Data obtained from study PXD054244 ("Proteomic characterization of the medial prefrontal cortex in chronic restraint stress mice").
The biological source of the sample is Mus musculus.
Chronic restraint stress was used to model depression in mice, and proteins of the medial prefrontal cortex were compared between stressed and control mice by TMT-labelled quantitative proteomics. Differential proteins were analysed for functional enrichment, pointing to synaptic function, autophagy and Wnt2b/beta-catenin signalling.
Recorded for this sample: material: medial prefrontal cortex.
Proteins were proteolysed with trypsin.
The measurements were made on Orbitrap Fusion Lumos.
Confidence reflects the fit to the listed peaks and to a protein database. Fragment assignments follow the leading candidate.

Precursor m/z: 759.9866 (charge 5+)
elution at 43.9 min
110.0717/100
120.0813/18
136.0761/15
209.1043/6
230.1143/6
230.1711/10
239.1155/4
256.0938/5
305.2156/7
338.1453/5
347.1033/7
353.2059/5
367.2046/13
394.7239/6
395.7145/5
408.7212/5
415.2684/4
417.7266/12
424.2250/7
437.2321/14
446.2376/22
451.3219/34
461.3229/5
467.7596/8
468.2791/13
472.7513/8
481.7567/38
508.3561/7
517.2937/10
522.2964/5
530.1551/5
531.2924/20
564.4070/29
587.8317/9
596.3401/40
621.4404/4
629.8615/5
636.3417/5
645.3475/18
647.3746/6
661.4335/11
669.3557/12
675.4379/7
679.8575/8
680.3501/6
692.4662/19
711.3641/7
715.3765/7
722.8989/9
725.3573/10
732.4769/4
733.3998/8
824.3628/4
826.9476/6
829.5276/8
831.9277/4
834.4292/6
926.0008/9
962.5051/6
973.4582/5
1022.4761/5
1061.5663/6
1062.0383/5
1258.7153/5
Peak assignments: y1 451.3219; y2 564.4070; y3 692.4662; y4 829.5276; y4^2 415.2684; y9 1258.7153; y9^2 629.8615; y10^2 722.8989; y12^2 826.9476; y14^2 926.0008; b1 468.2791; b2 596.3401; b3 733.3998; b3^2 367.2046; b4^2 417.7266; b5^2 446.2376; b6 962.5051; b6^2 481.7567; b7 1061.5663; b7^2 531.2924; b8^2 587.8317; b9^2 645.3475; b10^2 725.3573; b14^2 973.4582; y3-NH3 675.4379; b4-H2O^2 408.7212; b5-H2O^2 437.2321; b6-H2O^2 472.7513; b9-H2O^2 636.3417; int. HA 209.1043; int. TGA 230.1143; int. HT 239.1155; int. DC(cam)A 347.1033; imm H 110.0717; imm F 120.0813; imm Y 136.0761; whole tag 305.2156
Proposed sequence: (tmtpro)-YQHTGAVLDC(cam)AFYDPTHAWSGGLDHQLK(tmtpro) (confidence 99%)
Modifications: a TMTpro tag on the N-terminus, carbamidomethylation on C10 and a TMTpro tag on K28 | Elemental formula: C159[13C]14H253N41[15N]4O49S | Error: +5.4 ppm | Protein match: Mitotic checkpoint protein BUB3 (Bub3, Q9WVA3) | Measured neutral mass: 3794.897 Da